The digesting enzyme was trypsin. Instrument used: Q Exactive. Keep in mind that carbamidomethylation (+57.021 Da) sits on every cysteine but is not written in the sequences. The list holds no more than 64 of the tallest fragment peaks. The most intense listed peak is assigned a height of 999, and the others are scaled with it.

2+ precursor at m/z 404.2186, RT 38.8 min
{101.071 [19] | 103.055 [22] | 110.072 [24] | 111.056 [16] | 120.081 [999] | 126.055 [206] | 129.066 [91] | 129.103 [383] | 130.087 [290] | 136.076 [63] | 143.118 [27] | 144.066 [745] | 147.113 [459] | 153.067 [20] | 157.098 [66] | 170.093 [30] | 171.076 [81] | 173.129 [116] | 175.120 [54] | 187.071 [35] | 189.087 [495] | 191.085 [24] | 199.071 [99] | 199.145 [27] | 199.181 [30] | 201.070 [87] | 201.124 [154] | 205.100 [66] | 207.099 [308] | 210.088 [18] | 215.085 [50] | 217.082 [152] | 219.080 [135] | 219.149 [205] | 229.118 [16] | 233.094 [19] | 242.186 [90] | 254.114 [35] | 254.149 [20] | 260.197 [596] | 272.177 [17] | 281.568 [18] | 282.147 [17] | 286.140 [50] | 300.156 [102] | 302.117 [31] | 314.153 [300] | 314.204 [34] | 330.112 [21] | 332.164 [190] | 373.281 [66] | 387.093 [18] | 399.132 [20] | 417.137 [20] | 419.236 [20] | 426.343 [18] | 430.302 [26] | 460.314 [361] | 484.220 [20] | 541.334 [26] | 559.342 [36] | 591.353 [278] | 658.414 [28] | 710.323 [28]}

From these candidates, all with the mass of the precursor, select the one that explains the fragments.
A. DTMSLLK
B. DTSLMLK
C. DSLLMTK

Best fit: A

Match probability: 99%
Fragment ions:
mz,ion
147.113,y1
260.197,y2
373.281,y3
460.314,y4
591.353,y5
217.082,b2
129.103,y1-18
130.087,y1-17
242.186,y2-18
199.071,b2-18
330.112,b3-18
189.087,a2
314.153,MSL-18 internal
332.164,MSL internal